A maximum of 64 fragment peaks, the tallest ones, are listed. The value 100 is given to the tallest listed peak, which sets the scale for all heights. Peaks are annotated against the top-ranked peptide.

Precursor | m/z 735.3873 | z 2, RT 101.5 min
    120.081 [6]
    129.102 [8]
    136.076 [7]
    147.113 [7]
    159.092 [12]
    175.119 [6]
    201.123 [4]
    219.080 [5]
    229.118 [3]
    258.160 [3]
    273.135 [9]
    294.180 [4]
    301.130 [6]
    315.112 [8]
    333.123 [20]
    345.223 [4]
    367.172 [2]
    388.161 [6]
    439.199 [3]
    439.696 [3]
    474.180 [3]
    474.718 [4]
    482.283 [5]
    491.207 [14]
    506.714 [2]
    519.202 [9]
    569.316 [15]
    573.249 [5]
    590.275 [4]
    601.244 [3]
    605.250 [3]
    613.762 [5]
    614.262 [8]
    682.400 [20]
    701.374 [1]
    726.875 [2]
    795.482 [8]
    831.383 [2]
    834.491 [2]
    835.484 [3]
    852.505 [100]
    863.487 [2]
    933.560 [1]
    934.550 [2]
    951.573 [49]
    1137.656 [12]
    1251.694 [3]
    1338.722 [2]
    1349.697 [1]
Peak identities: 175.119 [y1 +R], 345.223 [y3 +GL], 482.283 [y4 +H], 569.316 [y5 +S], 682.400 [y6 +L], 795.482 [y7 +I], 852.505 [y8 +G], 951.573 [y9 +V], 1137.656 [y10 +W], 1251.694 [y11 +N], 1338.722 [y12 +S], 219.080 [b2 +MS], 333.123 [b3 +N], 519.202 [b4 +W], 834.491 [y8-H2O], 835.484 [y8-NH3], 933.560 [y9-H2O], 934.550 [y9-NH3], 315.112 [b3-H2O], 601.244 [b5-NH3], 491.207 [a4], 726.875 [p-NH3 2+], 201.123 [int(LS)], 273.135 [int(NW-CO)], 301.130 [int(NW)], 388.161 [int(SNW)], 159.092 [imm. W]
Putative peptide: MSNWVGILSHGLR - 99%
PTMs: none; Elemental formula: C65H104N20O17S; Precursor error: -0.6 ppm; Share of listed intensity explained: 80%

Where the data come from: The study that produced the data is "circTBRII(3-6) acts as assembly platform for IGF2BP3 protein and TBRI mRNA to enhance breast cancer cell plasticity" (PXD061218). In terms of species, the sample is from Homo sapiens. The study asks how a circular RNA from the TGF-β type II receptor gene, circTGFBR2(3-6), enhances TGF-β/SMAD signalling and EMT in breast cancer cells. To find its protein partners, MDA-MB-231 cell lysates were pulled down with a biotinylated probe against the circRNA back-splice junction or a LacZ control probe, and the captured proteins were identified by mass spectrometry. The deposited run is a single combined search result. Proteins were cut into peptides with trypsin. Peptides were fragmented with HCD and the spectra were recorded on Orbitrap Exploris 480.